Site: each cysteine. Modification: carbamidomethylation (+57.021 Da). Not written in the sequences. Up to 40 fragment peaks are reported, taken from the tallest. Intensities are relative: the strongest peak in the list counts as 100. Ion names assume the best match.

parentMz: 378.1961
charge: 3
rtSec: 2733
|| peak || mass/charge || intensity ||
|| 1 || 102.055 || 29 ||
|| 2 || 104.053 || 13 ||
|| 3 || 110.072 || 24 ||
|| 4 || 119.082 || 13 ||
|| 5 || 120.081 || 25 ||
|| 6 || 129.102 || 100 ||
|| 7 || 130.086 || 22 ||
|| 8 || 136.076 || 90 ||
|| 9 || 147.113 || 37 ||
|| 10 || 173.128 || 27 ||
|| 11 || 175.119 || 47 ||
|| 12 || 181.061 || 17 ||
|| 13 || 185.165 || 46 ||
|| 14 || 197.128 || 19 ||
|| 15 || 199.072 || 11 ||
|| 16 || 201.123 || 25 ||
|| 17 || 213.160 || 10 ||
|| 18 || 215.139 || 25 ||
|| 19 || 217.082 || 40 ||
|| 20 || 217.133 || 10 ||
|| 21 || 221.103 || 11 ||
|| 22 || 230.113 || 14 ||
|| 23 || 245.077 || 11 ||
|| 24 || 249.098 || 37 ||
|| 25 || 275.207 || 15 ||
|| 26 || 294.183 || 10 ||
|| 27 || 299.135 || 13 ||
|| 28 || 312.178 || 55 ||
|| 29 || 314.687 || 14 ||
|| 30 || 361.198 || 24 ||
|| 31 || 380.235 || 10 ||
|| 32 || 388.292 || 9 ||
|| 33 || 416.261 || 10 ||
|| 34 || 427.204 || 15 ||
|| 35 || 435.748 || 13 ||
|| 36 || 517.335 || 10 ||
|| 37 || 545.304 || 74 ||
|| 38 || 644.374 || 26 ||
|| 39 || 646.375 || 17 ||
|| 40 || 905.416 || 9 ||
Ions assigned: 147.113 y1 +K; 275.207 y2 +K; 388.292 y3 +I; 517.335 y4 +E; 646.375 y5 +E; 380.235 y6++ +L; 245.077 b2 +DE; 129.102 y1-H2O; 130.086 y1-NH3; 314.687 y5-H2O++; 435.748 y7-H2O++; 217.082 a2; 102.055 immonium E
What it could be:
#1 DEELEEIKK (prob. 0.99)
Modifications: none | Calculated mass: 1131.5659 Da | Error: +0.5 ppm | Explained intensity: 32% | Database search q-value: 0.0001 | Source protein: Calcineurin B homologous protein 1 (CHP1, Q99653) | Residues: 11-19 | Order not shown by the fragments: D1-E2

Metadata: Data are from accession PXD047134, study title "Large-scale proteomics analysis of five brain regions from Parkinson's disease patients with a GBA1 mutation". The sample material stems from Homo sapiens. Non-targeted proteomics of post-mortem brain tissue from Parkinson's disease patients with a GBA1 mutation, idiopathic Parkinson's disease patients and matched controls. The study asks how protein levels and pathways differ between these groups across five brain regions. Sample conditions: material: brain tissue; clinical group: idiopathic Parkinson's disease. The sample was digested using trypsin. Peptides were fragmented with HCD and the spectra were recorded on Q Exactive HF.